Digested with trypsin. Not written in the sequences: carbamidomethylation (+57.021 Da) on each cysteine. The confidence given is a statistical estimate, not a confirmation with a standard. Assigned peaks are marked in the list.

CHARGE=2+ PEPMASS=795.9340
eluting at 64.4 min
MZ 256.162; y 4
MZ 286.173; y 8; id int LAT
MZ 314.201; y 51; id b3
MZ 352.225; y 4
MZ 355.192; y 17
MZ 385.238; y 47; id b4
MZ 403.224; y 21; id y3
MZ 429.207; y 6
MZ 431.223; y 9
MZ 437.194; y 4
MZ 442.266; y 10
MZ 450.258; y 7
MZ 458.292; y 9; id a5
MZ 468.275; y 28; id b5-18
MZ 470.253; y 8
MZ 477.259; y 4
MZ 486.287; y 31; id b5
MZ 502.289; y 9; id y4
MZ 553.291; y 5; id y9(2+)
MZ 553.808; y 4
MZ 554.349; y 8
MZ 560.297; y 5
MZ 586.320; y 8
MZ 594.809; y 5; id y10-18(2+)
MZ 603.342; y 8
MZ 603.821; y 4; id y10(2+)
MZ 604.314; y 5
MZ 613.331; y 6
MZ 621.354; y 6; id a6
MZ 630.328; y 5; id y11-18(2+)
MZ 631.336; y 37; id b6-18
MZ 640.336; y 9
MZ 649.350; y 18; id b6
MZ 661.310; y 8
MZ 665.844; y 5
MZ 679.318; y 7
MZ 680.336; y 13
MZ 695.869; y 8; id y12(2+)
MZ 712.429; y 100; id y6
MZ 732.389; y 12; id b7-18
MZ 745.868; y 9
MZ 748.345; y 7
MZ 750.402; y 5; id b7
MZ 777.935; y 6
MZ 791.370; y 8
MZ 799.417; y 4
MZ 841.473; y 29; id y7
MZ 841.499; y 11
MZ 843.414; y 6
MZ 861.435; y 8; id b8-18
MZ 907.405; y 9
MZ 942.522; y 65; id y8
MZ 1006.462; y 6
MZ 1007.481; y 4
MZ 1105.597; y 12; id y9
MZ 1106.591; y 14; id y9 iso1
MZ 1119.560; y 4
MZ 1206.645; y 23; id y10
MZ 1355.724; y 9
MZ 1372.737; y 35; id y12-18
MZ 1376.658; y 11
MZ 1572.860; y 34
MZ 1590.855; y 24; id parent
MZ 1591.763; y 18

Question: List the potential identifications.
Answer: SILATYTEPLVEVR
Confidence in the match: very strong, 99%

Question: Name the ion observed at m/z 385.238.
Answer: For m/z 385.238, the assignment is b4: the first 4 residues (SILA), charge 1+.

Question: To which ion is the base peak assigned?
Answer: That peak, m/z 712.429, is y6: the last 6 residues (PLVEVR), charge 1+.

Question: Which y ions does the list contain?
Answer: y3, y4, y6, y7, y8, y9, y10 and y12.

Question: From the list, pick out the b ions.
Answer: b3, b4, b5, b6 and b7.